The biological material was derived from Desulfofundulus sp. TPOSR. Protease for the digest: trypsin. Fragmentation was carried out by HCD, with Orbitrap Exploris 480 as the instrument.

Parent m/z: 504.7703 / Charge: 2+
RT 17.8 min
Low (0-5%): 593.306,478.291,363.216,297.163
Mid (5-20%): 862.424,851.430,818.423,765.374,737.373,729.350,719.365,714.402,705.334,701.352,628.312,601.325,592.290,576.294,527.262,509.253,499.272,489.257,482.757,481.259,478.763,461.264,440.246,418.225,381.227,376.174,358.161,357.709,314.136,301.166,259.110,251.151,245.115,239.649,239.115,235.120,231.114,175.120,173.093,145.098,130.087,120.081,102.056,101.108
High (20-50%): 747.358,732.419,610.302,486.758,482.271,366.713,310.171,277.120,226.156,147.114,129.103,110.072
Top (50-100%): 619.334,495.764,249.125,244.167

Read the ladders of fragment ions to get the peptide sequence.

The precursor m/z of 504.7703 at charge 2+ translates to a neutral mass of 1007.526 Da.

y series from the C-terminal end, starting value H2O + H+ (19.018):
y1 147.114: +128.096 = K
y2 244.167: +97.053 = P
y3 381.227: +137.060 = H
y4 482.271: +101.044 = T
y5 619.334: +137.063 = H
y6 732.419: +113.085 = L/I
Intact peptide (MH+) less the final y ion: 276.11 = a mass that would fit E + F

b ladder (N-terminus first), start = proton (1.007):
b2 277.120: +276.113 = a mass that would fit E + F
b4 527.262: +250.142 = a mass that would fit H + L/I
b5 628.312: +101.050 = T
b6 765.374: +137.062 = H
b7 862.424: +97.050 = P
What is left from the last b ion to MH+ less water: 128.10 = K

Reading, N- to C-terminus: [276.113 Da]LHTHPK (unresolved stretches are given as masses). Each L may be isoleucine.

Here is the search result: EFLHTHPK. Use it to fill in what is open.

- EF: calculated 276.111, observed 276.113
Calculated mass 1007.519 Da; observed 1007.526 Da.

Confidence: almost certain
Labelled peaks:
  147.114 y1
  244.167 y2
  381.227 y3
  482.271 y4
  619.334 y5
  310.171 y5^2+
  732.419 y6
  366.713 y6^2+
  440.246 y7^2+
  277.120 b2
  527.262 b4
  628.312 b5
  765.374 b6
  862.424 b7
  129.103 y1-H2O
  130.087 y1-NH3
  226.156 y2-H2O
  363.216 y3-H2O
  601.325 y5-H2O
  301.166 y5-H2O^2+
  714.402 y6-H2O
  357.709 y6-H2O^2+
  259.110 b2-H2O
  509.253 b4-H2O
  610.302 b5-H2O
  747.358 b6-H2O
  102.056 a1
  249.125 a2
  499.272 a4
  737.373 a6
  495.764 prec-H2O^2+
  235.120 int(HP)
  239.115 int(HT)
  251.151 int(LH)
  358.161 int(HTH-H2O)
  376.174 int(HTH)
  489.257 int(LHTH)
  101.108 immonium K
  110.072 immonium H
  120.081 immonium F